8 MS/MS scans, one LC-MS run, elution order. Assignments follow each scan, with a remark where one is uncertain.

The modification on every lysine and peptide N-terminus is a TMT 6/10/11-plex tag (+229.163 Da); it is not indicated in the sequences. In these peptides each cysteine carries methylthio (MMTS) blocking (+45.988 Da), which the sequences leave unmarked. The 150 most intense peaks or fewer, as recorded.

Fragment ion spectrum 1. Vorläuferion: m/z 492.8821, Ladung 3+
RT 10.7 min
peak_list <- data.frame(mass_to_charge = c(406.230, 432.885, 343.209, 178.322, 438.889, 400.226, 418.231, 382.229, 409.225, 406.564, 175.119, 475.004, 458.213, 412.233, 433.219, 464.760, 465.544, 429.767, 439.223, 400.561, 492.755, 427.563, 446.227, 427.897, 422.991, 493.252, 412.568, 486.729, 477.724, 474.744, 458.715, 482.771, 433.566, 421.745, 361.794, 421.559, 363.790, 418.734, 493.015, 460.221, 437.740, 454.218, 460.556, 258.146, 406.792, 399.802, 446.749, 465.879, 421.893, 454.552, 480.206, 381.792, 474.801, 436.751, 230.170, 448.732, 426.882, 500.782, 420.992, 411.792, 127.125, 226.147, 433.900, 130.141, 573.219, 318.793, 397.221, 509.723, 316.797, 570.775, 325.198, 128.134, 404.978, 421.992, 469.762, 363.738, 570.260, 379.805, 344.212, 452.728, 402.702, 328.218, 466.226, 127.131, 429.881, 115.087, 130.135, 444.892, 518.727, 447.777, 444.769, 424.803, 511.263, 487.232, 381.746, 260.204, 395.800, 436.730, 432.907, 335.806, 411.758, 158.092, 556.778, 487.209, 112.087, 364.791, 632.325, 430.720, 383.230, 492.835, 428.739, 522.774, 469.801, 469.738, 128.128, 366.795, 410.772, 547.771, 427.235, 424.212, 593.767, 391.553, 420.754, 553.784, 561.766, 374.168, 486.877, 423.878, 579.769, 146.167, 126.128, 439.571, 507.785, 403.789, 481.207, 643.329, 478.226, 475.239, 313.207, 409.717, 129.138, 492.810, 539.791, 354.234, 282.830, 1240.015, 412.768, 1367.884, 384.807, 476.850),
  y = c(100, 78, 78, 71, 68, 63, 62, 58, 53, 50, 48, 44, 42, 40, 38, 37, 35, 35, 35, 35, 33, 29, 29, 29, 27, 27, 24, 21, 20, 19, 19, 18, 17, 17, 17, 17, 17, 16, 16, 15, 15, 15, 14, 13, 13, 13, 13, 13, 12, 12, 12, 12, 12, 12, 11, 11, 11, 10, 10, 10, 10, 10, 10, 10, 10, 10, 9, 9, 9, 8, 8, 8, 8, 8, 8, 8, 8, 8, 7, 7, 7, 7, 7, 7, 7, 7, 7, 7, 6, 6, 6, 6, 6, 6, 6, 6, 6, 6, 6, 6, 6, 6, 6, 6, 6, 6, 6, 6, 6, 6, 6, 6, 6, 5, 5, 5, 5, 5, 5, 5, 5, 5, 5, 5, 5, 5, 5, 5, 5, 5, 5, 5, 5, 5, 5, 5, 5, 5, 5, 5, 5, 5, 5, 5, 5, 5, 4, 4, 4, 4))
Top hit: not identified

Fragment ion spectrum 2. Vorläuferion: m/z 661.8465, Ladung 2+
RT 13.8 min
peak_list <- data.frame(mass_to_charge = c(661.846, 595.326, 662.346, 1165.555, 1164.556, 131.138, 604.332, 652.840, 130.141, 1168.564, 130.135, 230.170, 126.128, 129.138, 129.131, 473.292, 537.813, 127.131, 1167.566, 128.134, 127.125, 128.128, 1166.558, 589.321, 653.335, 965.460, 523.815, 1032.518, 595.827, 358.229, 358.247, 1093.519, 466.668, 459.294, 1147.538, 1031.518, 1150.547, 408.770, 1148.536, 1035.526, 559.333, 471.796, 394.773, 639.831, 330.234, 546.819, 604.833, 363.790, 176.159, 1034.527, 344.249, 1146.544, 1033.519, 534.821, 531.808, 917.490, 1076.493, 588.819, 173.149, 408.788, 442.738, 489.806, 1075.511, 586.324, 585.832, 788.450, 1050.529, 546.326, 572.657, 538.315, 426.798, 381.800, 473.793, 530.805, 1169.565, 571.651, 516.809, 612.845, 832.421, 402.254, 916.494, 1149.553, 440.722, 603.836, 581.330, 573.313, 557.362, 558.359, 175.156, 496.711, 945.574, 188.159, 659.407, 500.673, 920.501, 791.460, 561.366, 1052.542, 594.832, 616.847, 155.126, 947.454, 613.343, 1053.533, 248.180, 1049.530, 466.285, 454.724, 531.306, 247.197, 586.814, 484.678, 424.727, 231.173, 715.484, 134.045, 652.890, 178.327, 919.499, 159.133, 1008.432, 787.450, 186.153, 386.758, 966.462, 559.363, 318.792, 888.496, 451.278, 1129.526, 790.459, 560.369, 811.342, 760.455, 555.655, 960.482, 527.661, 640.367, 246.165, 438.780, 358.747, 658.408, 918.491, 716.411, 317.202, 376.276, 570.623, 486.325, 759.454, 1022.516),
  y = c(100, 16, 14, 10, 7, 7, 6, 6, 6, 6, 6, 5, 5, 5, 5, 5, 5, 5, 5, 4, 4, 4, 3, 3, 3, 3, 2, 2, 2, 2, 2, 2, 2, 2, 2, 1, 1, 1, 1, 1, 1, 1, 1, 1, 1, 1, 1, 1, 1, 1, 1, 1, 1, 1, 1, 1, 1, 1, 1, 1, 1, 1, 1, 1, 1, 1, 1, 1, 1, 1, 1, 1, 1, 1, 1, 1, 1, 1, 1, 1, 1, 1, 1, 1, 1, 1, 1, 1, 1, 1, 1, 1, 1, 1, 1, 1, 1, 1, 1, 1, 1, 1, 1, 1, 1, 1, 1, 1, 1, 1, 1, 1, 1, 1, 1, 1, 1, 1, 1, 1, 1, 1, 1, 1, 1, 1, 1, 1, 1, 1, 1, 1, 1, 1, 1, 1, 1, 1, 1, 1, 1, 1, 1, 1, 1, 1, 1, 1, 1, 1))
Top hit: no peptide assigned

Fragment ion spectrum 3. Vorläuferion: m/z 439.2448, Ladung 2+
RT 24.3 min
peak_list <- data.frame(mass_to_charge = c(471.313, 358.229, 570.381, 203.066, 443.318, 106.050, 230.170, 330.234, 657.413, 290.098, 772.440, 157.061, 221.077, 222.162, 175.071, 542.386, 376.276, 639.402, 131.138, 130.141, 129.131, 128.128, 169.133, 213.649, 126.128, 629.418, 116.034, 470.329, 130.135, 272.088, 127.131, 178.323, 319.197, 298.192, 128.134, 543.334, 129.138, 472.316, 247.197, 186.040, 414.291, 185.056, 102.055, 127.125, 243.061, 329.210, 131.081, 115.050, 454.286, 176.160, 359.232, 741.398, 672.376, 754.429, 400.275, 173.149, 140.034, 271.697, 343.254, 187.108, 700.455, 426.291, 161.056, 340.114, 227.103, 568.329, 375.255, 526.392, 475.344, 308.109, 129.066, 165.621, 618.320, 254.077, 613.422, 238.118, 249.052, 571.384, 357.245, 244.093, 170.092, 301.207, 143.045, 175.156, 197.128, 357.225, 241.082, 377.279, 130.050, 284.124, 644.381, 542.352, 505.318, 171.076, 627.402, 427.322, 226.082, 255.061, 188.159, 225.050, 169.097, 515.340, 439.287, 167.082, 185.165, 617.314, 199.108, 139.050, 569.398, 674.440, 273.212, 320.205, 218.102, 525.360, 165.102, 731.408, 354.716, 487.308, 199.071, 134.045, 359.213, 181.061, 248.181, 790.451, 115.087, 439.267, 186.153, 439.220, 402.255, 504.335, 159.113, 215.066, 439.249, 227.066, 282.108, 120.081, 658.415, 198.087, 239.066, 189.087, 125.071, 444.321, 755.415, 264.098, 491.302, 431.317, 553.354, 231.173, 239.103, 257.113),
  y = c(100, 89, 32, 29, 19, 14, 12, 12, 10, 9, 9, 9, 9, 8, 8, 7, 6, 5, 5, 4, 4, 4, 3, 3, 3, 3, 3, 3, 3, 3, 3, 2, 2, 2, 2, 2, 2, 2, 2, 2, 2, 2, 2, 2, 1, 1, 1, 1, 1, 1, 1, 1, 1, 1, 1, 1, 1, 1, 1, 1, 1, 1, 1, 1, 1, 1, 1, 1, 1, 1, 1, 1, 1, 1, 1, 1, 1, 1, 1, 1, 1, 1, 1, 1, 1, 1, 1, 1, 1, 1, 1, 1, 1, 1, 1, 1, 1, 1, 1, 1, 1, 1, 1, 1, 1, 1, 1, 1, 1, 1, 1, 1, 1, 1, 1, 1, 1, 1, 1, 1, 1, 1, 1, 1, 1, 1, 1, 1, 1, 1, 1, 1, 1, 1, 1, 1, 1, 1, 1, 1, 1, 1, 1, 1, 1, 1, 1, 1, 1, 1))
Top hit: not identified

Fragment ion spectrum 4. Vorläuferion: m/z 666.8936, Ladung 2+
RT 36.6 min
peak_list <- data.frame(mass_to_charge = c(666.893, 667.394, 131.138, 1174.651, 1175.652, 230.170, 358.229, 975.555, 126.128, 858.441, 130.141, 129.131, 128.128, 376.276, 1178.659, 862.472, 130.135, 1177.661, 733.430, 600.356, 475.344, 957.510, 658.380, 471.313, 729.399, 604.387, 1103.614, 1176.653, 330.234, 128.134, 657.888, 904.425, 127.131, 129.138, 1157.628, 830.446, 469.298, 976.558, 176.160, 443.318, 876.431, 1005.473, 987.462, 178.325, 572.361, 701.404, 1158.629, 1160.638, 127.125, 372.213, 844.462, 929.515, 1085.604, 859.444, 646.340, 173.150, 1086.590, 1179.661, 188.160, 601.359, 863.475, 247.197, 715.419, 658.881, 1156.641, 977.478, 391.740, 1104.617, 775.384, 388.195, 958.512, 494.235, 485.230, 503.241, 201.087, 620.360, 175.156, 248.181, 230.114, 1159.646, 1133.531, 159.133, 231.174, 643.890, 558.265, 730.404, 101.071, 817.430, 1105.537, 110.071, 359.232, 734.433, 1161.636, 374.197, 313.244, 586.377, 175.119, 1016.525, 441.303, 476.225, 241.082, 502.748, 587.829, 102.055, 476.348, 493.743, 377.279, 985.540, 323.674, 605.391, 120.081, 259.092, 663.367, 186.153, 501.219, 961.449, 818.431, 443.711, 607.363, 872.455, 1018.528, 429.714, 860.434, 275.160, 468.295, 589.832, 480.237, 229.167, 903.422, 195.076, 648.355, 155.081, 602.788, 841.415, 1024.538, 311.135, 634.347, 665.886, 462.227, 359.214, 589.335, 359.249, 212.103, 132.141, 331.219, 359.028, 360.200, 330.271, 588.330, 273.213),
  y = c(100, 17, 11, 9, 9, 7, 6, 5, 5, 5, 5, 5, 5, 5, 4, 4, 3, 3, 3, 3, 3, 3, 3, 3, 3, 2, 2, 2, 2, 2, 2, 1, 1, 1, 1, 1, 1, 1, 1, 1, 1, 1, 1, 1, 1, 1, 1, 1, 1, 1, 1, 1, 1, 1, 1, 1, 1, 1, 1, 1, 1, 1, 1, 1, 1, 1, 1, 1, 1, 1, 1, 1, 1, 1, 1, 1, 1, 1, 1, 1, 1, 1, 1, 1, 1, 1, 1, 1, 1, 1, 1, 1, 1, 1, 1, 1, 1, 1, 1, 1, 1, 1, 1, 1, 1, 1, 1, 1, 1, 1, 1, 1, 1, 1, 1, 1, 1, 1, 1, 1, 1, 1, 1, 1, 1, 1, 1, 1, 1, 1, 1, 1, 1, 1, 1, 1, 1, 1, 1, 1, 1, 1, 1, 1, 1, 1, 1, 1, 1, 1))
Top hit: QLEEEVK (0.85)
Modified residues: only the fixed ones
Bonds covered: 6 of 6
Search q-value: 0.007
Fragment ions:
376.276	y1
475.344	y2
604.387	y3
733.430	y4
862.472	y5
975.555	y6
358.229	b1
471.313	b2
600.356	b3
729.399	b4
858.441	b5
957.510	b6
359.249	y1-NH3
586.377	y3-H2O
715.419	y4-H2O
844.462	y5-H2O
841.415	b5-NH3
330.234	a1
443.318	a2
572.361	a3
701.404	a4
830.446	a5
929.515	a6
657.888	parent-H2O²⁺
658.380	parent-NH3²⁺
666.893	parent²⁺
241.082	EE-H2O internal
259.092	EE internal
501.219	LEEE internal
101.071	immonium Q
102.055	immonium E
230.170	tag ion
126.128	reporter ion
127.125	reporter ion
127.131	reporter ion
128.128	reporter ion
128.134	reporter ion
129.131	reporter ion
129.138	reporter ion
130.135	reporter ion
130.141	reporter ion
131.138	reporter ion
132.141	reporter ion+i
231.174	tag ion+i
359.232	b1+i
377.279	y1+i
476.348	y2+i
601.359	b3+i
605.391	y3+i
658.881	parent-NH3²⁺+i
667.394	parent²⁺+i
730.404	b4+i
734.433	y4+i
859.444	b5+i
863.475	y5+i
958.512	b6+i
976.558	y6+i

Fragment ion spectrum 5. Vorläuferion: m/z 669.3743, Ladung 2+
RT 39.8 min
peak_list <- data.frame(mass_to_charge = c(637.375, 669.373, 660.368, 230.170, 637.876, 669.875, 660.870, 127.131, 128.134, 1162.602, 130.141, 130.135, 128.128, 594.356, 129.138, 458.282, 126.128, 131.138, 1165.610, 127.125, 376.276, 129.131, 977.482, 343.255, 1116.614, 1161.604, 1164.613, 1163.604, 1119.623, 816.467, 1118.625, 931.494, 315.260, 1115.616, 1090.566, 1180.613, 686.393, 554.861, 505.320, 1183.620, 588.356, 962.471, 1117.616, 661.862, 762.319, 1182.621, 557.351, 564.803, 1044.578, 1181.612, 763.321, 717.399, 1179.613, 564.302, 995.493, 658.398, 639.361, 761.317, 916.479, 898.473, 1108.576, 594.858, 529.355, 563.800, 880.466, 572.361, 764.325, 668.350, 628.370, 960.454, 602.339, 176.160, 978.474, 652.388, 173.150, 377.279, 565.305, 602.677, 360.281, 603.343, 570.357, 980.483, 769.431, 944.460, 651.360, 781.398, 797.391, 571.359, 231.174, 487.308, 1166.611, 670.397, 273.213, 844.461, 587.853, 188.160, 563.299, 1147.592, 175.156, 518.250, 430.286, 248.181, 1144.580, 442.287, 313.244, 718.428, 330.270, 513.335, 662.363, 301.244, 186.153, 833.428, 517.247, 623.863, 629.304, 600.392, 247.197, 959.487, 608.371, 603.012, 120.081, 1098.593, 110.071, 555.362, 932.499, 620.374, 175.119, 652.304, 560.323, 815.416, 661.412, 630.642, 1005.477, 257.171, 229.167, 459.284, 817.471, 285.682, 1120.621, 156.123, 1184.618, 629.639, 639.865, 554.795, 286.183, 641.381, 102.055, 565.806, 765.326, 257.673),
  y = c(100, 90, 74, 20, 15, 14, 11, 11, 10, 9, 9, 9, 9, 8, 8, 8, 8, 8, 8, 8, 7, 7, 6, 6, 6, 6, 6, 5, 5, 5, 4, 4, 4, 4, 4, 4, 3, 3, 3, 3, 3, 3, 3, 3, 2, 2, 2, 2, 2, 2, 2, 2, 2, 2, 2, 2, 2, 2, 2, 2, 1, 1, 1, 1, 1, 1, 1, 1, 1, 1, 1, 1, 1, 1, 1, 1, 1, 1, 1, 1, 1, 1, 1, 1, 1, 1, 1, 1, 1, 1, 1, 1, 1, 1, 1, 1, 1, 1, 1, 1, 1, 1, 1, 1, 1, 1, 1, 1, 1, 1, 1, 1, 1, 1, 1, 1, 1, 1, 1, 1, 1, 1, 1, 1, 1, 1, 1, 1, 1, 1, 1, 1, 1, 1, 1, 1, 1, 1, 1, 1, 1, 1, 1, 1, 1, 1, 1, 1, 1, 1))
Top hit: LVDEM[+15.9949]EK (0.45); else LDVEM[+15.9949]EK (0.20)
These differ by one swap of neighbours.
Fragment ions (top candidate):
376.276	y1
505.320	y2
781.398	y4
995.493	y6
343.255	b1
557.351	b3
686.393	b4
833.428	b5
962.471	b6
487.308	y2-H2O
588.356	y3-CH4SO
717.399	y4-CH4SO
931.494	y6-CH4SO
977.482	y6-H2O
769.431	b5-CH4SO
815.416	b5-H2O
898.473	b6-CH4SO
944.460	b6-H2O
315.260	a1
529.355	a3
658.398	a4
637.375	parent-CH4SO²⁺
660.368	parent-H2O²⁺
669.373	parent²⁺
102.055	immonium E
230.170	tag ion
126.128	reporter ion
127.125	reporter ion
127.131	reporter ion
128.128	reporter ion
128.134	reporter ion
129.131	reporter ion
129.138	reporter ion
130.135	reporter ion
130.141	reporter ion
131.138	reporter ion
231.174	tag ion+i
377.279	y1+i
637.876	parent-CH4SO²⁺+i
660.870	parent-H2O²⁺+i
669.875	parent²⁺+i
932.499	y6-CH4SO+i

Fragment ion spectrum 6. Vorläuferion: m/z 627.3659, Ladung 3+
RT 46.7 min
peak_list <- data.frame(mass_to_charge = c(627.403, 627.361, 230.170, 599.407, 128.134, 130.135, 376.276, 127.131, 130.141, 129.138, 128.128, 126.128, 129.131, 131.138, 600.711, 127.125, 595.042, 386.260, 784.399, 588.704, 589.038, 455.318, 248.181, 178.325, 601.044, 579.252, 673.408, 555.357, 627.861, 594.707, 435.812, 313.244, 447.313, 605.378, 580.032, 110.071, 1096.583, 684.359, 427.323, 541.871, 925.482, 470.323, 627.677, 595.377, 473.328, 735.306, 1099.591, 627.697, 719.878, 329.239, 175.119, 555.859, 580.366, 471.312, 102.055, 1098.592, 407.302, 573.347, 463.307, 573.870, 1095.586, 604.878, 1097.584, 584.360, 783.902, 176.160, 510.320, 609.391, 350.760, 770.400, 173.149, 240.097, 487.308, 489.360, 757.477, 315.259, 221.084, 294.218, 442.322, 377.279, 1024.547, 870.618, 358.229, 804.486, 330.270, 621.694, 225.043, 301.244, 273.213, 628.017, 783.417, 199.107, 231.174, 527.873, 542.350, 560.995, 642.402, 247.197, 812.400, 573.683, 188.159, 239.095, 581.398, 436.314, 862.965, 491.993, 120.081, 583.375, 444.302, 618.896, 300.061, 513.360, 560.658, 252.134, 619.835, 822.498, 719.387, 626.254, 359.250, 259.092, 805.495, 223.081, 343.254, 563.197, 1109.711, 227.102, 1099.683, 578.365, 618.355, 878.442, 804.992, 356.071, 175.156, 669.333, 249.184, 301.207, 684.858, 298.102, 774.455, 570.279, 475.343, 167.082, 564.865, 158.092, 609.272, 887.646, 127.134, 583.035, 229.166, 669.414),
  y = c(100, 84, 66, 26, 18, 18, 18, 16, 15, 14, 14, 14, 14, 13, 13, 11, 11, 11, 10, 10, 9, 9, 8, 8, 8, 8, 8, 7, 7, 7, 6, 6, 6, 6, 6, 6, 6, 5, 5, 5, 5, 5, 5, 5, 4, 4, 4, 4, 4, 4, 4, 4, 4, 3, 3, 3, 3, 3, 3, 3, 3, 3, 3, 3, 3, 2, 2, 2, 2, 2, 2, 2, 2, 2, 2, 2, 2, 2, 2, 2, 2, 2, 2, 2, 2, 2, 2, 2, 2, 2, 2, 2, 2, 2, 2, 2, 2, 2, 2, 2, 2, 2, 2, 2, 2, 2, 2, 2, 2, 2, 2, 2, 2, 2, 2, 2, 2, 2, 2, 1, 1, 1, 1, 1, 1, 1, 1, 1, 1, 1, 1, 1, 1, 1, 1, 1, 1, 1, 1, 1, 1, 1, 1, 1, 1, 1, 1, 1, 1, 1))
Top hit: KLLGCTSPEAK (0.70)
Fragment ions:
376.276	y1
447.313	y2
673.408	y4
294.218	b1²⁺
350.760	b2²⁺
407.302	b3²⁺
870.618	b4
435.812	b4²⁺
359.250	y1-NH3
621.694	parent-NH3³⁺
102.055	immonium E
230.170	tag ion
126.128	reporter ion
127.125	reporter ion
127.131	reporter ion
127.134	reporter ion
128.128	reporter ion
128.134	reporter ion
129.131	reporter ion
129.138	reporter ion
130.135	reporter ion
130.141	reporter ion
131.138	reporter ion
231.174	tag ion+i
377.279	y1+i
436.314	b4²⁺+i

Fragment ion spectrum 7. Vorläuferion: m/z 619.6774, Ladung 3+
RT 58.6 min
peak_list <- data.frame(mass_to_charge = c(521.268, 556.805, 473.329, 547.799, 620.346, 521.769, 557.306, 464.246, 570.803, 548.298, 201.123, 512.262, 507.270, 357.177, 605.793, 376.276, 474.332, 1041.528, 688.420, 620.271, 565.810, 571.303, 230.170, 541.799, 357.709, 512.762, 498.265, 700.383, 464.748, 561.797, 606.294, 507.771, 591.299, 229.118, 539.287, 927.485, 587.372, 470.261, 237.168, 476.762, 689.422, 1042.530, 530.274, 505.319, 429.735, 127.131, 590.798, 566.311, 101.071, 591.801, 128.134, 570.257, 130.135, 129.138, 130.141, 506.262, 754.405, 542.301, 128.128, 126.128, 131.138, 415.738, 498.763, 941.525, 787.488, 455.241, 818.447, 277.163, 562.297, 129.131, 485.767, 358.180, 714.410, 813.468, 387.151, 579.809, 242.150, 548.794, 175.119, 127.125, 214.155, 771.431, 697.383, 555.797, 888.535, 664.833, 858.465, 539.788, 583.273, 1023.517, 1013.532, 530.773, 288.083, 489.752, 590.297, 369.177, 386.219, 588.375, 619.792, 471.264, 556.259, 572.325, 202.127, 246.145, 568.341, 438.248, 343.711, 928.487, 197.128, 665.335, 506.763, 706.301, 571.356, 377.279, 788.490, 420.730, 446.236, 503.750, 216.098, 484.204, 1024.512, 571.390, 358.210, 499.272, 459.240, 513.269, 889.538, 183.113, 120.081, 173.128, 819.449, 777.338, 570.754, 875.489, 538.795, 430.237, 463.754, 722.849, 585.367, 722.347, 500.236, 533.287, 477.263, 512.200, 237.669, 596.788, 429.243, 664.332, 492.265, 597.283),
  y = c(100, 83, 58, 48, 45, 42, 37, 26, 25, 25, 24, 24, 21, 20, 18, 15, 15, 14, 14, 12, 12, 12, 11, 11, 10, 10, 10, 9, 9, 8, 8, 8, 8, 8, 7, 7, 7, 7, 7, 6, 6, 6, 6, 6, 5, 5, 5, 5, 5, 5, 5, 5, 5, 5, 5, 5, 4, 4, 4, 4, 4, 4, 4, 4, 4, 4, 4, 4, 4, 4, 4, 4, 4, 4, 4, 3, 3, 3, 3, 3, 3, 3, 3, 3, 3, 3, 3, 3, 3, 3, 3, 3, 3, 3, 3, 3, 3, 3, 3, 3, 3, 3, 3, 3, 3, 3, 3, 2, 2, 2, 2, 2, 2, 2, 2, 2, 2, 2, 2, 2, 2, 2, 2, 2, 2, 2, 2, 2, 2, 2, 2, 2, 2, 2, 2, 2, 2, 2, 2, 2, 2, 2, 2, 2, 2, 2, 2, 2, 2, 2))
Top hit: no peptide assigned

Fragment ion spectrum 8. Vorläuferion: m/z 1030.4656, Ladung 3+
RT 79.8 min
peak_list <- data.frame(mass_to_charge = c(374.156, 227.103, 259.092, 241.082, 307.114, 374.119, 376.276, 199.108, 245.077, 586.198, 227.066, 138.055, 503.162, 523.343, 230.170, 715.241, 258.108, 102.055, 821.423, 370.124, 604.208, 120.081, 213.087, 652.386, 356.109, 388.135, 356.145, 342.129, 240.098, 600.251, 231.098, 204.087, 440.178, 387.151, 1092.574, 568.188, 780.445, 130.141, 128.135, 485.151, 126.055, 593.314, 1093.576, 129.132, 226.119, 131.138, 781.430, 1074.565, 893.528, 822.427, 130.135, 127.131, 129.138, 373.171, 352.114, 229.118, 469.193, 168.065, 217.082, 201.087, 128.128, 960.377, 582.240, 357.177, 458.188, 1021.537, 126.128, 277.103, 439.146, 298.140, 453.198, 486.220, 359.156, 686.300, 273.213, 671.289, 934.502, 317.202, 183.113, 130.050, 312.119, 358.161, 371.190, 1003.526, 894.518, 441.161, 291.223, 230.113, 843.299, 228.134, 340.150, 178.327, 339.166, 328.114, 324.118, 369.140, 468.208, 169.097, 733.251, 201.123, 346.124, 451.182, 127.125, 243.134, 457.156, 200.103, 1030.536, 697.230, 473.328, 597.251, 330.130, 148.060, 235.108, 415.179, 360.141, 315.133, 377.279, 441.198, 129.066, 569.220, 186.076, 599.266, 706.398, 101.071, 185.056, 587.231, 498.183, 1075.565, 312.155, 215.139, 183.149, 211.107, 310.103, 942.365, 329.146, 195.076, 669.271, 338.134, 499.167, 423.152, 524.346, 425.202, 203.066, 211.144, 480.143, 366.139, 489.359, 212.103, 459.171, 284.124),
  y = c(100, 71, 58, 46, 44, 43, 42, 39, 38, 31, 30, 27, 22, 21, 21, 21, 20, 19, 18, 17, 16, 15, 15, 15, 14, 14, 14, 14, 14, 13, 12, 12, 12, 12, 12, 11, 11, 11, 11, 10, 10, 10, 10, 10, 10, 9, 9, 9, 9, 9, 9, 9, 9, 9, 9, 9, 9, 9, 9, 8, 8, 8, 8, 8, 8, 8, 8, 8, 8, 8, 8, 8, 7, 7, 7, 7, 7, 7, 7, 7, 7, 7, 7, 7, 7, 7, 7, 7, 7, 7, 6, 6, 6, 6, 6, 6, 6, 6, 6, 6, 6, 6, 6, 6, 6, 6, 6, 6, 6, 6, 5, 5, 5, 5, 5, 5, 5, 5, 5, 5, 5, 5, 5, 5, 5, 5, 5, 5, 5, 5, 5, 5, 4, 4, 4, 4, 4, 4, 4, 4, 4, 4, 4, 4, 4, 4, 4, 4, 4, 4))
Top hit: unknown

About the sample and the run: Species: Mus musculus. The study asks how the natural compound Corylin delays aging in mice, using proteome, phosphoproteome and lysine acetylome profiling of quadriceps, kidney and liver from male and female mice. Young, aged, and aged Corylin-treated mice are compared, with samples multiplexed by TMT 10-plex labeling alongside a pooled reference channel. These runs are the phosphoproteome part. Sample conditions: strain: C57BL/6J; material: quadriceps muscle; extract: TiO2 phosphopeptide enrichment (acetyl-lysine flow-through); sex: male; mixed groups: young, aged, aged + Corylin, pooled reference. Cleavage enzyme: trypsin. Instrument for these spectra: Orbitrap Fusion Lumos.